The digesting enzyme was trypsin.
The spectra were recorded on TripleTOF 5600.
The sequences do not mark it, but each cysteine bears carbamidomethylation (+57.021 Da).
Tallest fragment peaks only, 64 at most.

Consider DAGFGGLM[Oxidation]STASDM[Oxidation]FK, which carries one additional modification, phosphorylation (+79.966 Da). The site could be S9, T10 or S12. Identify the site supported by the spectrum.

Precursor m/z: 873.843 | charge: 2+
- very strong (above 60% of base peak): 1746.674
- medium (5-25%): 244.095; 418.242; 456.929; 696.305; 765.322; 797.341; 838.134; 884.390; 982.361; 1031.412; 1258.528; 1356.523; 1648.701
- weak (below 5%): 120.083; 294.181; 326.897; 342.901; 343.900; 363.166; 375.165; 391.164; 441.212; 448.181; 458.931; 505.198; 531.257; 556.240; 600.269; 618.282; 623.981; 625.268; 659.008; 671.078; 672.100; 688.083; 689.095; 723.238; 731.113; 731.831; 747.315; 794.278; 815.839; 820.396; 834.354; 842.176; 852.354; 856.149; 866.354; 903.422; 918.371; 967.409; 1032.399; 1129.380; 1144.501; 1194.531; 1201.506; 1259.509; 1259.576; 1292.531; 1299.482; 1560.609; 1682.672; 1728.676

The site that agrees with y5 at 723.238 and y6 at 794.278 is S12 and not T10. Take y5 at 723.238, y6 at 794.278 and b9 at 852.354: this evidence fits S12 and not S9. Assigned site S12: DAGFGGLM[Oxidation]STAS[Phospho]DM[Oxidation]FK.

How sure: near certain, 99%
Peak identities: 294.181 y2; 441.212 y3; 556.240 y4; 723.238 y5; 794.278 y6; 982.361 y8; 1129.380 y9; 1299.482 y11; 1356.523 y12; 1560.609 y14; 244.095 b3; 391.164 b4; 448.181 b5; 505.198 b6; 618.282 b7; 765.322 b8; 852.354 b9; 625.268 y5-H3PO4; 696.305 y6-H3PO4; 797.341 y7-H3PO4; 884.390 y8-H3PO4; 1031.412 y9-H3PO4; 1144.501 y10-H3PO4; 1201.506 y11-H3PO4; 1258.528 y12-H3PO4; 731.831 y14-H3PO4++; 600.269 b7-H2O; 747.315 b8-H2O; 834.354 b9-H2O; 363.166 a4; 1746.674 p; 120.083 F immonium